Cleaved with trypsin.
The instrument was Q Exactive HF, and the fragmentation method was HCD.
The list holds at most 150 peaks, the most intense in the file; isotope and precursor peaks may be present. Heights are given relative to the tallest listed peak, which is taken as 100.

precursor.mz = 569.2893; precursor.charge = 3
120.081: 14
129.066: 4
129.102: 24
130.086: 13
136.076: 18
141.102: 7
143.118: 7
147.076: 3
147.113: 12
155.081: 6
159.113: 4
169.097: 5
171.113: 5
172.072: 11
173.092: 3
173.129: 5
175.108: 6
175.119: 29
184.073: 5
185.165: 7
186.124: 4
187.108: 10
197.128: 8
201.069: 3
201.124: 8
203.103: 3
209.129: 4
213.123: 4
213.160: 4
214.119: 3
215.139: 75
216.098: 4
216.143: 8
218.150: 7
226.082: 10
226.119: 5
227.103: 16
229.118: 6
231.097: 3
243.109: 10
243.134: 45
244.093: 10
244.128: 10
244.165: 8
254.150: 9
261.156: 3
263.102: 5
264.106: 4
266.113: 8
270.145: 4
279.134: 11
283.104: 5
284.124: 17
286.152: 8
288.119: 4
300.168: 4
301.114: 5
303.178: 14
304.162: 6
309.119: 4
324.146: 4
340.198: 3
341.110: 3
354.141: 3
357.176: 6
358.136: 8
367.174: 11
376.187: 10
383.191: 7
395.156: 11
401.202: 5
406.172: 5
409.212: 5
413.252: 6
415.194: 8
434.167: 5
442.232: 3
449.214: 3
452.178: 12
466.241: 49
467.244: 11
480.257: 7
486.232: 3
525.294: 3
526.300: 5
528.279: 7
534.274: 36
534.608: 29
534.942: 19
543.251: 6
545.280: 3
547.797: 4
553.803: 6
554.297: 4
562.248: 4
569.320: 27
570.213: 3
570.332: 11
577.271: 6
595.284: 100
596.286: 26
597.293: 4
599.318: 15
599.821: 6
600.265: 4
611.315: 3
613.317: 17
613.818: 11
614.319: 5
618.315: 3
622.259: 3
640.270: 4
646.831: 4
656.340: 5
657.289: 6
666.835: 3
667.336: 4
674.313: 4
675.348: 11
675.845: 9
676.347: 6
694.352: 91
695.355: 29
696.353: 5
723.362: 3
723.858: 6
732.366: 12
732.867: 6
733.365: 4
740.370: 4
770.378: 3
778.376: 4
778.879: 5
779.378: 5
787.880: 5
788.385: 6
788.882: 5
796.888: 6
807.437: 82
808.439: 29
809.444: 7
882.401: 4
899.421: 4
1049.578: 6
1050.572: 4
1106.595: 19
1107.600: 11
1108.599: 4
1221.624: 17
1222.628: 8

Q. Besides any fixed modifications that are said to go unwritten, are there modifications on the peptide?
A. Yes - a diglycine remnant of ubiquitin on K8.

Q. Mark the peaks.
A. 175.12 = y1, 303.18 = y2, 466.24 = y3, 595.28 = y4, 694.35 = y5, 807.44 = y6, 1049.58 = y7, 525.29 = y7++, 1106.60 = y8, 553.80 = y8++, 1221.62 = y9, 611.32 = y9++, 646.83 = y10++, 675.35 = y11++, 732.37 = y12++, 796.89 = y13++, 243.13 = b2, 357.18 = b3, 600.27 = b6, 657.29 = b7, 899.42 = b8, 286.15 = y2-NH3, 449.21 = y3-NH3, 577.27 = y4-H2O, 666.84 = y11-NH3++, 723.36 = y12-H2O++, 723.86 = y12-NH3++, 787.88 = y13-H2O++, 882.40 = b8-NH3, 215.14 = a2, 129.07 = internal GA, 172.07 = internal NG, 185.17 = internal LV-CO, 201.12 = internal VE-CO, 213.16 = internal LV, 216.10 = internal EN-CO, 226.08 = internal EN-H2O, 229.12 = internal VE, 243.11 = internal NGA, 244.09 = internal EN, 283.10 = internal ENG-H2O, 300.17 = internal GK[+114.0429], 301.11 = internal ENG, 358.14 = internal NGAD, 413.25 = internal GK[+114.0429]L, 415.19 = internal DGK[+114.0429], 486.23 = internal ADGK[+114.0429], 528.28 = internal DGK[+114.0429]L, 136.08 = Y immonium, 216.14 = a2 M+1, 467.24 = y3 M+1, 596.29 = y4 M+1, 597.29 = y4 M+2, 667.34 = y11-NH3++ M+1, 675.85 = y11++ M+1, 676.35 = y11++ M+2, 695.36 = y5 M+1, 696.35 = y5 M+2, 732.87 = y12++ M+1, 733.37 = y12++ M+2, 788.39 = y13-H2O++ M+1, 788.88 = y13-H2O++ M+2, 808.44 = y6 M+1, 809.44 = y6 M+2, 1107.60 = y8 M+1, 1108.60 = y8 M+2, 1222.63 = y9 M+1

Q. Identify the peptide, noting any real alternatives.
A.
1. IENGADGK[+114.0429]LVEYQR - 0.99

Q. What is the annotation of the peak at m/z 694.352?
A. The peak at m/z 694.352 belongs to y5, i.e. the last 5 residues (VEYQR), charge 1+.

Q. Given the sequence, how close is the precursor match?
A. The theoretical m/z is 569.2883, which gives an error of +1.7 ppm.

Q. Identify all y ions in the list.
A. y1, y2, y3, y4, y5, y6, y7, y8, y9, y10, y11, y12 and y13.